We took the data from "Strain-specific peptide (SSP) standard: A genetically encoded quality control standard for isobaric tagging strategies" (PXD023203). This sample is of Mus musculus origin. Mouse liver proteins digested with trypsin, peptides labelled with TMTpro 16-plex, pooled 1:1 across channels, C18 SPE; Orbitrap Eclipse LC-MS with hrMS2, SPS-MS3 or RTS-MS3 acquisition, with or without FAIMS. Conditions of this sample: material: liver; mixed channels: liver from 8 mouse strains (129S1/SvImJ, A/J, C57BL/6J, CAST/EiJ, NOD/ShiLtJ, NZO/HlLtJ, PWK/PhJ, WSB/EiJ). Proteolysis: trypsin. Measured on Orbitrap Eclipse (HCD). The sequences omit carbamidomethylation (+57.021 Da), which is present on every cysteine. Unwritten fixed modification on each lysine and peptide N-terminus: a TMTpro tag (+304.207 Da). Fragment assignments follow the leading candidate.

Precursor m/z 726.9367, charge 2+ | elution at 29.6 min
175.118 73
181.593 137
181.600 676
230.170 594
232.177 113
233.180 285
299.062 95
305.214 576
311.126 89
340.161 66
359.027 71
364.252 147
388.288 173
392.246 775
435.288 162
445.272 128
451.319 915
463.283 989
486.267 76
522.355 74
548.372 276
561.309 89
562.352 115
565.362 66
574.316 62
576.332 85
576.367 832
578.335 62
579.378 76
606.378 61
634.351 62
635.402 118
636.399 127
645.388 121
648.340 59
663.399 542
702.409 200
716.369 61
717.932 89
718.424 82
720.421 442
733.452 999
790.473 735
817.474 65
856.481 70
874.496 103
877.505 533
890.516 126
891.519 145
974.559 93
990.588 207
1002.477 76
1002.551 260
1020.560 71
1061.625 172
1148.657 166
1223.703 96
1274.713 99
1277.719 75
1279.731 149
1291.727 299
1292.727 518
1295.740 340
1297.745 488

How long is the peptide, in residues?
Length: 9 residues.

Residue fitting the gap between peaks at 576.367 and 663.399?
Gap 87.032: serine (S), residue mass 87.032.

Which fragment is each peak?
451.319: y1 +K; 579.378: y2 +Q; 636.399: y3 +G; 733.452: y4 +P; 790.473: y5 +G; 877.505: y6 +S; 990.588: y7 +L; 1061.625: y8 +A; 392.246: b1 +S; 463.283: b2 +A; 576.367: b3 +L; 663.399: b4 +S; 720.421: b5 +G; 817.474: b6 +P; 874.496: b7 +G; 1002.551: b8 +Q; 562.352: y2-NH3; 445.272: b2-H2O; 645.388: b4-H2O; 702.409: b5-H2O; 856.481: b7-H2O; 364.252: a1; 435.288: a2; 548.372: a3; 635.402: a4; 974.559: a8; 717.932: precursor-H2O++; 718.424: precursor-NH3++; 340.161: internal GPGQ; 305.214: intact tag

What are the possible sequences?
SALSGPGQK
Assignment confidence: 99%
Next best: n/a

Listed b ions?
b1, b2, b3, b4, b5, b6, b7 and b8.

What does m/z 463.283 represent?
m/z 463.283 is assigned as b2, that is, the first 2 residues (SA), charge 1+.